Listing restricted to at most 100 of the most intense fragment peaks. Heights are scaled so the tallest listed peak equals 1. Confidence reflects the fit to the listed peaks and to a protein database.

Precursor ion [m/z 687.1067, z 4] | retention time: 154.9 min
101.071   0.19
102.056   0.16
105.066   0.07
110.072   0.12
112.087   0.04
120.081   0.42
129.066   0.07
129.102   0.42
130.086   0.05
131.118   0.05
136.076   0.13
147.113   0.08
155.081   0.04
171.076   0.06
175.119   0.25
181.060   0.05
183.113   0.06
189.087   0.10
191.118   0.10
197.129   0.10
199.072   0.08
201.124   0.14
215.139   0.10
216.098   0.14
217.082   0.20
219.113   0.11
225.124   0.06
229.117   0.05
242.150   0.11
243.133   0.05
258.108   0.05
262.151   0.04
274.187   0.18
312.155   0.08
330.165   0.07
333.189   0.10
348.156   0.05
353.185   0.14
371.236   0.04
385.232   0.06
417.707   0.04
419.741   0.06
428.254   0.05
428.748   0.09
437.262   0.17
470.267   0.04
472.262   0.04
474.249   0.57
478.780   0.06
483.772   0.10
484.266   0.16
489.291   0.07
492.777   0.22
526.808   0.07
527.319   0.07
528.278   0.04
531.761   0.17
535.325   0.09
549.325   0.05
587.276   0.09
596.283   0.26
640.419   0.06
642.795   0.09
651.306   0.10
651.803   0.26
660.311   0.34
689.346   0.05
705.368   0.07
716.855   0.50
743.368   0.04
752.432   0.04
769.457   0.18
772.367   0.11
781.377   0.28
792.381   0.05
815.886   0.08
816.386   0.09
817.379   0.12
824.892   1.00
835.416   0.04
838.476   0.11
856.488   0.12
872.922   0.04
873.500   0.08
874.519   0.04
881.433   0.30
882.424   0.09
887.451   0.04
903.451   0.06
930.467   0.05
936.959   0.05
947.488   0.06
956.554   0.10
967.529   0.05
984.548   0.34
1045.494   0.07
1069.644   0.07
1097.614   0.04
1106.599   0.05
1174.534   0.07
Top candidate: KIRELESQISELQEDLESERASR, 99%
Formula: C113H193N35O44; Intensity explained: 72%; Organism: Homo sapiens; Neutral mass: 2744.398 Da
Fragment ions: y14++ at 824.89; y8++ at 474.25; y12++ at 716.86; b8+ at 984.55; y11++ at 660.31; y15++ at 881.43; y13++ at 781.38; y10++ at 596.28; y11-NH3++ at 651.80; y1+ at 175.12; b8++ at 492.78; int ES at 217.08; Imm-Q at 101.07; b6+ at 769.46; y9++ at 531.76; Imm-E at 102.06; b8-NH3++ at 484.27; int SQ at 216.10; y6++ at 353.19; int IS at 201.12; b7+ at 856.49; y7-NH3+ at 817.38; int QI at 242.15; y13-H2O++ at 772.37; b7-H2O+ at 838.48; a8+ at 956.55; y3+ at 333.19; int ES-CO at 189.09; b8-H2O++ at 483.77; int EL-CO at 215.14; y11-H2O++ at 651.31; y10-H2O++ at 587.28; y14-H2O++ iso1 at 816.39; b7++ at 428.75; y14-H2O++ at 815.89; int LES-H2O at 312.16; int ES-H2O at 199.07; y9-NH3+ at 1045.49; int LES at 330.17; y4+ at 489.29; y6+ at 705.37; y10-NH3+ at 1174.53; b5+ at 640.42; int IS-H2O at 183.11; y8+ at 947.49; int EL-H2O at 225.12; b6++ at 385.23; b7-H2O++ at 419.74; int QE at 258.11; b9++ at 549.33; int EL at 243.13; y8-NH3+ at 930.47; b8-NH3+ at 967.53; int DL at 229.12; y16-NH3++ at 936.96; y15-NH3++ at 872.92; y21+++ at 835.42; int RELE at 528.28; Imm-R-NH3 at 112.09; b6-NH3+ at 752.43; y2+ at 262.15; y4-NH3+ at 472.26; y7++ at 417.71

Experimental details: Sample source (organism): Homo sapiens. Sample conditions: material: peripheral blood mononuclear cells; treatment: inflammatory stimulation; extract: cytoplasmic protein fraction; method: Q Exactive, shotgun LC-MS/MS. Enzymatic digestion was performed using trypsin. The fragments were produced by HCD.